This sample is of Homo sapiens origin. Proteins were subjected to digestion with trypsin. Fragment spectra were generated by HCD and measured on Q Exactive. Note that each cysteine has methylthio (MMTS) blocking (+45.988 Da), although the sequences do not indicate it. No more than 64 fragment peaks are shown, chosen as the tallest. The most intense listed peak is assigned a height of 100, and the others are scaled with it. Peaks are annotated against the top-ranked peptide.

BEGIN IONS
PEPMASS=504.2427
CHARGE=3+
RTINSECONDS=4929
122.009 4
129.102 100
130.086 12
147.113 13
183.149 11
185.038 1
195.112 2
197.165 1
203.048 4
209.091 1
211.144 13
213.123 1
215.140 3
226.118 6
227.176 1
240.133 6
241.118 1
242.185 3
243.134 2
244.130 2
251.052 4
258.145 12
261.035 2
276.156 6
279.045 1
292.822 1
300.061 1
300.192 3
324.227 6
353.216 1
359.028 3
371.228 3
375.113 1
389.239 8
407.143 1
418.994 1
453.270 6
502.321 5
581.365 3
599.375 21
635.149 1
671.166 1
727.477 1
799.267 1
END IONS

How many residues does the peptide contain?
Peptide length = 12 residues.

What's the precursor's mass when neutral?
1509.706 Da = 3 × (m/z − 1.00728).

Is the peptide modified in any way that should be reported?
No.

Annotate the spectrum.
147.113: y1; 276.156: y2; 389.239: y3; 502.321: y4; 599.375: y5; 300.192: y5++; 727.477: y6; 242.185: b2; 371.228: b3; 129.102: y1-H2O; 130.086: y1-NH3; 258.145: y2-H2O; 581.365: y5-H2O; 353.216: b3-H2O; 324.227: PLL internal; 407.143: KEC internal; 453.270: PLLE internal

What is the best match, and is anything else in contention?
LKECCDKPLLEK
Chance of being right: 99%

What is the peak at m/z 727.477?
m/z 727.477 = y6; the last 6 residues (KPLLEK), charge 1+.

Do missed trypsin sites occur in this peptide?
Total missed: 1 (after K2).